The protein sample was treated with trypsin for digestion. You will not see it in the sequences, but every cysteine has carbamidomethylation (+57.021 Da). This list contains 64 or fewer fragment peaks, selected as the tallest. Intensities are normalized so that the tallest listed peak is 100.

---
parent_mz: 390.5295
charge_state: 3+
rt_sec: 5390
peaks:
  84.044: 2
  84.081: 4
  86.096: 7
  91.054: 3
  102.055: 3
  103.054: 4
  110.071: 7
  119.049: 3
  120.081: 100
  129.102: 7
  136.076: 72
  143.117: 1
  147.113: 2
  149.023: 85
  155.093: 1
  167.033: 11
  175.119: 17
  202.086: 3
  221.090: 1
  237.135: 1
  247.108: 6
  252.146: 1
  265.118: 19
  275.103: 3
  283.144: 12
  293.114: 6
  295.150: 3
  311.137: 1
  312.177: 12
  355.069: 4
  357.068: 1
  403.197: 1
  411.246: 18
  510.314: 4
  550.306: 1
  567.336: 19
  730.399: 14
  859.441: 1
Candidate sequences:
1) FYEYGVVHR: near certain
Modifications: none
Calculated mass: 1168.5665 Da
Precursor mass error: +0.1 ppm
Share of listed intensity explained: 69%
Backbone bonds with an ion: 7 of 8
Protein's organism: Helicobacter pylori
Precursor neutral mass: 1168.567 Da
Ion assignments: 84.04 is immonium E-H2O, 102.06 is immonium E, 110.07 is immonium H, 120.08 is immonium F, 136.08 is immonium Y, 175.12 is y1, 221.09 is int(YG), 237.14 is int(VH), 265.12 is int(YE-CO), 275.10 is int(YE-H2O), 283.14 is a2, 293.11 is int(YE), 295.15 is y2-NH3, 311.14 is b2, 312.18 is y2, 411.25 is y3, 510.31 is y4, 550.31 is y5-NH3, 567.34 is y5, 730.40 is y6, 859.44 is y7